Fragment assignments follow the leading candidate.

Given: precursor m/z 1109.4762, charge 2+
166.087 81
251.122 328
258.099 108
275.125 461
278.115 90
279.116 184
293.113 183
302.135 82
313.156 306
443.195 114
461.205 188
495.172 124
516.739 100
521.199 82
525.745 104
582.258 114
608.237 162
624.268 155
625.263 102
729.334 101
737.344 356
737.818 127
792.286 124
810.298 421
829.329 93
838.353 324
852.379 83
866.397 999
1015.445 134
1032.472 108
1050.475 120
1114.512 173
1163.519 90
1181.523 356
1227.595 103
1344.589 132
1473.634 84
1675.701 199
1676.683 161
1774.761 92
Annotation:
b6: 866.397
b2: 275.125
b9: 1181.523
int MF-CO: 251.122
b13++: 838.353
y2: 313.156
b13: 1675.701
b3: 461.205
int MF: 279.116
int YE: 293.113
int PSMYE: 608.237
b4: 624.268
b10: 1344.589
int YESD: 495.172
b8: 1050.475
b9-H2O++: 582.258
b3-H2O: 443.195
b8-H2O: 1032.472
b8++: 525.745
b8-H2O++: 516.739
b14: 1774.761
b9-H2O: 1163.519
b11: 1473.634
int SDV: 302.135
y1: 166.087
Best match: HHWYLEPSMYESDVMFF
Conf.: almost certain, 99%
Other contenders: none
Monoisotopic mass: 2216.9336 Da
Precursor mass error: +1.9 ppm
Explained intensity: 70%
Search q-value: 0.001
Observed mass: 2216.938 Da
Specificity: one end was not made by the enzyme

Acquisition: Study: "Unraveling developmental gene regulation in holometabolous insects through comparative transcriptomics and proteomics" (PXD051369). The sample is from Bombyx mori. Conditions of this sample: material: whole animal; time: egg, freshly laid (white); stage: egg. The peptides result from digestion with trypsin. Measured on Orbitrap Exploris 480 (HCD).